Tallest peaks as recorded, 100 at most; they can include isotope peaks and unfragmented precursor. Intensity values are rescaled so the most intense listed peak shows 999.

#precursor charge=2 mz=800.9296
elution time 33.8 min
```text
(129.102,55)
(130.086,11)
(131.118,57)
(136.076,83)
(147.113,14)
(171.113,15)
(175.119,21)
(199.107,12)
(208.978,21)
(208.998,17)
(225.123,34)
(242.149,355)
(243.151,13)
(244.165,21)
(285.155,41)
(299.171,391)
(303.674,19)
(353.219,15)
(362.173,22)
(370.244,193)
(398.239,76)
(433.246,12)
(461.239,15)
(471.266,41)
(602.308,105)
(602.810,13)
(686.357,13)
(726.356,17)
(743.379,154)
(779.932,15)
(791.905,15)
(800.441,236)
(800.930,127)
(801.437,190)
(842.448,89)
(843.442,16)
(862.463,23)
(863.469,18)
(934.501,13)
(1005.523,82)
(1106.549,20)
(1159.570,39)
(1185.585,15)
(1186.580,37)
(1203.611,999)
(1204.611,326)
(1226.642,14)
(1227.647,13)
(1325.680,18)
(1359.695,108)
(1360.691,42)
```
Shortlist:
* LQGVPTYVGNTPQAR: 99%
Modifications: none
Formula: C70H113N21O22
Precursor mass error: +4.8 ppm
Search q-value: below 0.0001
Neutral mass: 1599.845 Da
Order taken from the database: L1-Q2, T6-Y7, N10-T11, P12-A14
Fragment assignments: 175.119 is y1, 471.266 is y4, 686.357 is y6, 743.379 is y7, 842.448 is y8, 1106.549 is y10, 1203.611 is y11, 602.308 is y11++, 1359.695 is y13, 242.149 is b2, 299.171 is b3, 398.239 is b4, 726.356 is y7-NH3, 1186.580 is y11-NH3, 225.123 is b2-NH3, 370.244 is a4, 171.113 is internal PT-CO, 199.107 is internal PT, 285.155 is internal QGV, 362.173 is internal PTY, 461.239 is internal VPTY, 136.076 is imm. Y, 243.151 is b2 iso1, 602.810 is y11++ iso1, 1204.611 is y11 iso1, 1360.691 is y13 iso1

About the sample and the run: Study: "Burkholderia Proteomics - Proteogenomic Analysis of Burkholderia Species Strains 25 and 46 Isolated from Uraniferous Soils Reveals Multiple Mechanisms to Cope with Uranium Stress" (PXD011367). Source species: Burkholderia sp. H5.7(2011). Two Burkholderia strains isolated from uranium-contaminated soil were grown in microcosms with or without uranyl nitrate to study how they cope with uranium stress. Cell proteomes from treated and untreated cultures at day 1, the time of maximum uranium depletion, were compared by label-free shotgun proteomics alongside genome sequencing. Sample details: strain: SRS-46; genome: SAMN08567954; material: cells; treatment: uranyl nitrate; dose: 1000 µM uranium; time: 1 day; medium: 4 M medium with 0.04% yeast extract. The proteins had been digested by trypsin. The spectra were recorded on Q Exactive.